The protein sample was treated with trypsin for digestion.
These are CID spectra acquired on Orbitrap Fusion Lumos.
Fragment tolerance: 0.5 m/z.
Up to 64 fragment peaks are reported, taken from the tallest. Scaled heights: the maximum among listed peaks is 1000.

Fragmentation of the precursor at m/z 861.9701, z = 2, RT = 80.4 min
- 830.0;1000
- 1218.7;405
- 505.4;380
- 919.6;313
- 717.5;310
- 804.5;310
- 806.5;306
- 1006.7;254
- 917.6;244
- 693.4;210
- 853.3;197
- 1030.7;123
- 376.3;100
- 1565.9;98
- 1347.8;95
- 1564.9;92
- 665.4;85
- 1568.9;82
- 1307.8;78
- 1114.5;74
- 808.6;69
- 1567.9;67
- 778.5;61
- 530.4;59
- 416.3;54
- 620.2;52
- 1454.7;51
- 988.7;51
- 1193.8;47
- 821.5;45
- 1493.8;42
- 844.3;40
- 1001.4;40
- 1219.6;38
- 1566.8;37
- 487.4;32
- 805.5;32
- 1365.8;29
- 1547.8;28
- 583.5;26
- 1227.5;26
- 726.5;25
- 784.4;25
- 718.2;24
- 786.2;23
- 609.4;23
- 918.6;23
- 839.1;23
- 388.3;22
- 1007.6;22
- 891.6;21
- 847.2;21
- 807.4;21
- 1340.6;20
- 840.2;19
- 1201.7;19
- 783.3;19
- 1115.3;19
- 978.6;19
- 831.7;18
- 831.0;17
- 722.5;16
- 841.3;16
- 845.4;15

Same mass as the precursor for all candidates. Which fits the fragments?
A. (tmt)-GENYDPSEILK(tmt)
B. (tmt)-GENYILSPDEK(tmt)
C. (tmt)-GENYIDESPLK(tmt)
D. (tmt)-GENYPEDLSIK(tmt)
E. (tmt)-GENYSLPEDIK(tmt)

Final answer: B, (tmt)-GENYILSPDEK(tmt). b and y ions that find a matching peak: 9 for A, 17 for B, 10 for C, 10 for D and 9 for E.

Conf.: almost certain, 99%
What each peak is:
* 376.3 = y1
* 505.4 = y2
* 717.5 = y4
* 804.5 = y5
* 917.6 = y6
* 1030.7 = y7
* 1193.8 = y8
* 1307.8 = y9
* 416.3 = b2
* 530.4 = b3
* 693.4 = b4
* 806.5 = b5
* 919.6 = b6
* 1006.7 = b7
* 1218.7 = b9
* 1347.8 = b10
* 487.4 = y2-H2O
* 988.7 = b7-H2O
* 1201.7 = b9-NH3
* 388.3 = a2
* 665.4 = a4
* 778.5 = a5
* 891.6 = a6
* 853.3 = parent-H2O++
* 805.5 = y5 isotope
* 807.4 = b5 isotope
* 918.6 = y6 isotope
* 1007.6 = b7 isotope
* 1219.6 = b9 isotope